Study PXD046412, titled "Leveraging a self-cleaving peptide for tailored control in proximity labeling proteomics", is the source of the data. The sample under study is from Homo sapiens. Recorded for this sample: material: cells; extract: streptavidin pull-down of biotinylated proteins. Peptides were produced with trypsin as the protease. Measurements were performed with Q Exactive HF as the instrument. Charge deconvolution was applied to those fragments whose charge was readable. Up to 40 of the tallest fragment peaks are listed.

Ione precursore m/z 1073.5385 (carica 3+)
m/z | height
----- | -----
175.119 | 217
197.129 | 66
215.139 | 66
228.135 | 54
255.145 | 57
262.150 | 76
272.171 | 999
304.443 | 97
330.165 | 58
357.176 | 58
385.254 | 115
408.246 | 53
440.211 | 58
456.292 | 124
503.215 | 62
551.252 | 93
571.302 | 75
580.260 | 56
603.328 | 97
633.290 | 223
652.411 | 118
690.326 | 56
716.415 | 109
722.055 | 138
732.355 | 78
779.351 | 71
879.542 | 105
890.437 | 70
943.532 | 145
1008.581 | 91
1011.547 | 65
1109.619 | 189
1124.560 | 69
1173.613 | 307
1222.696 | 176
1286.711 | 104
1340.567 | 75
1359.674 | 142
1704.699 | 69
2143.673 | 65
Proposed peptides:
1. LCEVTEAIGDCENLSELILTENLLM[+15.9949]ALPR - 90%
Modified residues: oxidation on M25 | Elemental formula: C137H232N34O48S3 | Calculated monoisotopic mass: 3217.5920 Da | Backbone bonds with an ion: 9 of 28 | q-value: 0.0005 | Protein: Protein scribble homolog (SCRIB, Q14160)
Peak identities: y2 = 272.171, y10 = 1173.613, y1 = 175.119, y8 = 943.532, y4 = 456.292, y6-CH4SO = 652.411, y3 = 385.254, y6 = 716.415, y8-CH4SO = 879.542, y11 = 1286.711, y5 = 603.328, y9-CH4SO = 1008.581, int LT-H2O = 197.129, int LT = 215.139, int EVT = 330.165, int ENL = 357.176, y2-NH3 = 255.145, int NL = 228.135